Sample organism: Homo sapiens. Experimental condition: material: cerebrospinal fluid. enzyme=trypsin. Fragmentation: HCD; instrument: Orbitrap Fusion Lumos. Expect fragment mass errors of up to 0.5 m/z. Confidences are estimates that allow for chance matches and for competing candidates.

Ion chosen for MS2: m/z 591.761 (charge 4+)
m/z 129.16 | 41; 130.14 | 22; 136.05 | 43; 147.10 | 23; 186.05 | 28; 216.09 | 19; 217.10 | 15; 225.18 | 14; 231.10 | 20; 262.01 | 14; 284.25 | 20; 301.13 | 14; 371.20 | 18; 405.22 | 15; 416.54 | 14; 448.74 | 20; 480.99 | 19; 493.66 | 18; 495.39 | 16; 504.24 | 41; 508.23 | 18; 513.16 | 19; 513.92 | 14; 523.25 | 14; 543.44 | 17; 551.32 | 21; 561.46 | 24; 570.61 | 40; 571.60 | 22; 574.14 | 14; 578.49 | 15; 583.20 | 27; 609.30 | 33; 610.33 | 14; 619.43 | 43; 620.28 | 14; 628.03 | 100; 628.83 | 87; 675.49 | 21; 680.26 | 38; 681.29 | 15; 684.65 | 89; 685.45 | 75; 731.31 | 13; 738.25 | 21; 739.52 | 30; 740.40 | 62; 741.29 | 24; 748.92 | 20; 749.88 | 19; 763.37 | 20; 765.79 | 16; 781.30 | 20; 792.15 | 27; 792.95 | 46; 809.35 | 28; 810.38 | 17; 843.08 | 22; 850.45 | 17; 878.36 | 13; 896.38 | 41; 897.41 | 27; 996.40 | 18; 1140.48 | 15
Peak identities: y1-H2O = 129.16; Y immonium = 136.05; y1 = 147.10; b2 = 186.05; y2 = 284.25; b3 = 301.13; y3 = 371.20; y7++ = 405.22; y8++ = 448.74; y4 = 508.23; y9++ = 513.16; a5 = 523.25; b5 = 551.32; y10++ = 570.61; y5 = 609.30; y5 isotope = 610.33; y11++ = 628.03; b6 = 680.26; b6 isotope = 681.29; y12++ = 684.65; y6 = 738.25; y13++ = 748.92; b7 = 781.30; y7 = 809.35; y7 isotope = 810.38; y15++ = 843.08; b16++ or y8-H2O = 878.36; y8 = 896.38; y8 isotope = 897.41; b9 = 996.40; y10 = 1140.48
Leading candidate: GKDSYETSQLDDQ[Deamidated]SAETHSHK (confidence 95%)
Formula: C96H146N28O42
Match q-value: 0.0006
Protein: Osteopontin (SPP1, P10451)
Position in protein: 221-241
Protein's organism: Homo sapiens
Measured neutral mass: 2363.015 Da
Order not shown by the fragments: G1-K2, S4-Y5